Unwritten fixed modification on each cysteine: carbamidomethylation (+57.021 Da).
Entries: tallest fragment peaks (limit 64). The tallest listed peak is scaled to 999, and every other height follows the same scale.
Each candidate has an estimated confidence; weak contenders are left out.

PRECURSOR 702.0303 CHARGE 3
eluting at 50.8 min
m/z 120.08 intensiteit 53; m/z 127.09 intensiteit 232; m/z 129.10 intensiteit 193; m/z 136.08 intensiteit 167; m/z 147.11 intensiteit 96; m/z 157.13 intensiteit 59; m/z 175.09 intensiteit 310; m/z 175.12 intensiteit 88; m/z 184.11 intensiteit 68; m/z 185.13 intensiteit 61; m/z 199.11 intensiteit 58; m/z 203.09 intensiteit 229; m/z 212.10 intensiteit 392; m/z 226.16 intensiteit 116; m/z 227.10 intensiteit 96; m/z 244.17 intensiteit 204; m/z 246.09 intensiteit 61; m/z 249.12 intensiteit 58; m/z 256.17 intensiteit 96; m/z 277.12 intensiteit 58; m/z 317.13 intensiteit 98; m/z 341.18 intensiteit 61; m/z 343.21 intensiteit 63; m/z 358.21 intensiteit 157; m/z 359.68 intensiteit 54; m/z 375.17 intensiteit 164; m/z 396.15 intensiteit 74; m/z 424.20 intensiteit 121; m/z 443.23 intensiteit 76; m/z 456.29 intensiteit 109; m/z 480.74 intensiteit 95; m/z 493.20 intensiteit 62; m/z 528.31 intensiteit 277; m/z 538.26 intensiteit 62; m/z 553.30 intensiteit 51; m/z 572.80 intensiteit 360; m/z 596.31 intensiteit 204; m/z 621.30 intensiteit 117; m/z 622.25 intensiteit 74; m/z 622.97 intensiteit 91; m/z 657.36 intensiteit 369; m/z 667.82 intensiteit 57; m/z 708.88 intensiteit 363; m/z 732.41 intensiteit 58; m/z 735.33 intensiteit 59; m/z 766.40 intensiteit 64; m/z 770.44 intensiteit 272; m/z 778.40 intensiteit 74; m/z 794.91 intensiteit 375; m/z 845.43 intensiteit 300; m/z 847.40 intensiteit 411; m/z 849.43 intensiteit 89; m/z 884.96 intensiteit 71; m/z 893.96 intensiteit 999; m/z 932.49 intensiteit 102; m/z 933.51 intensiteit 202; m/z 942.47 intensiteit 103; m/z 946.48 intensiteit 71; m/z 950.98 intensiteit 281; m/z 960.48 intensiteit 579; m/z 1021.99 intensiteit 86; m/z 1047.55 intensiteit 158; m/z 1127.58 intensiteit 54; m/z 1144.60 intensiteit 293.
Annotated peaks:
- b8, 960.48
- b7, 847.40
- internal PN, 212.10
- y6, 657.36
- y10++, 572.80
- y10, 1144.60
- y5, 528.31
- y7, 770.44
- y2, 244.17
- y8, 933.51
- y1-H2O, 129.10
- imm(Y), 136.08
- internal PNY, 375.17
- y9, 1047.55
- y3, 358.21
- b7++, 424.20
- b5, 621.30
- b2, 226.16
- b8-H2O, 942.47
- a8, 932.49
- y1, 147.11
- internal EP, 227.10
- b8++, 480.74
- internal HEE, 396.15
- internal PN-CO, 184.11
- internal PHEE, 493.20
- y3-NH3, 341.18
- internal EP-CO, 199.11
- b11++, 667.82
- y10-NH3, 1127.58
- b6++, 359.68
Sequence: KPHEEPEIPNYLEGINPK
Assignment confidence: good
Error: +2.6 ppm | Explained intensity: 52% | Order taken from the database: K1-P2, H3-E5, G14-I15
Probable co-eluting peptide: AMNPTGDGQTRIEFEIPAR, charge 3, m/z 701.68; its peaks: y1 175.12, b2 203.09, b3 317.13, y3 343.21, y4 456.29, y6 732.41

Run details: Species in the dataset: Sulfurospirillum multivorans and Sulfurospirillum cavolei NBRC 109482. Conditions of this sample: material: cells; extract: crude extract, short SDS gel cleanup. The digesting enzyme was trypsin. Mass spectrometer: Orbitrap Fusion. Fragmentation method: HCD.